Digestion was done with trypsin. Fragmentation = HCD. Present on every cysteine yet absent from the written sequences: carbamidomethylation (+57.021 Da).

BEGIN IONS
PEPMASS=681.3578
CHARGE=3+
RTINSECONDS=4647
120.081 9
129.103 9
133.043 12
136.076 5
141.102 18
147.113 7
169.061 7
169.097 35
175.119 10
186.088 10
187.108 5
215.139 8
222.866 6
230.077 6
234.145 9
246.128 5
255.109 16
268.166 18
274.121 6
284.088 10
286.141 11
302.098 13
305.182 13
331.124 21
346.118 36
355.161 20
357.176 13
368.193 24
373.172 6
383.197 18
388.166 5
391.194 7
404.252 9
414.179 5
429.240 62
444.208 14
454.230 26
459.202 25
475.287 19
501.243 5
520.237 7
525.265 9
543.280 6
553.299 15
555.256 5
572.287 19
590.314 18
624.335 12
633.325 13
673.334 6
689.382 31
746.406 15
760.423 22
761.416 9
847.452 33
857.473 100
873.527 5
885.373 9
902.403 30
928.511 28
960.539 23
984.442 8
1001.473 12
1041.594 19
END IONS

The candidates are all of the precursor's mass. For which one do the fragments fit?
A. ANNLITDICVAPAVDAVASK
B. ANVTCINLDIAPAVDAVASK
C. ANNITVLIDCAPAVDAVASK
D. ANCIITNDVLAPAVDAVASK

Answer: D
Ion types: b and y; matched: 12 for A, 14 for B, 12 for C and 19 for D.

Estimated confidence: 99%
Ion assignments:
| m/z | ion |
|---|---|
| 147.113 | y1 |
| 234.145 | y2 |
| 305.182 | y3 |
| 404.252 | y4 |
| 475.287 | y5 |
| 590.314 | y6 |
| 689.382 | y7 |
| 760.423 | y8 |
| 857.473 | y9 |
| 429.240 | y9^2+ |
| 928.511 | y10 |
| 1041.594 | y11 |
| 186.088 | b2 |
| 346.118 | b3 |
| 459.202 | b4 |
| 572.287 | b5 |
| 673.334 | b6 |
| 902.403 | b8 |
| 1001.473 | b9 |
| 129.103 | y1-H2O |
| 169.061 | b2-NH3 |
| 555.256 | b5-NH3 |
| 885.373 | b8-NH3 |
| 984.442 | b9-NH3 |
| 141.102 | internal AP-CO |
| 169.097 | internal AP |
| 215.139 | internal IT |
| 230.077 | internal ND |
| 246.128 | internal CI-CO |
| 268.166 | internal PAV |
| 274.121 | internal CI |
| 286.141 | internal AVD |
| 331.124 | internal TND |
| 357.176 | internal AVDA |
| 388.166 | internal NCI |
| 444.208 | internal ITND |
| 454.230 | internal PAVDA |
| 553.299 | internal PAVDAV |
| 133.043 | imm(C(cam)) |
Looks chimeric with: EGDVLTLLESER, 2+, precursor 680.85. Ions: y1 175.119, b3 302.098, y3 391.194, y4 520.237, y5 633.325, y6 746.406, y7 847.452, y8 960.539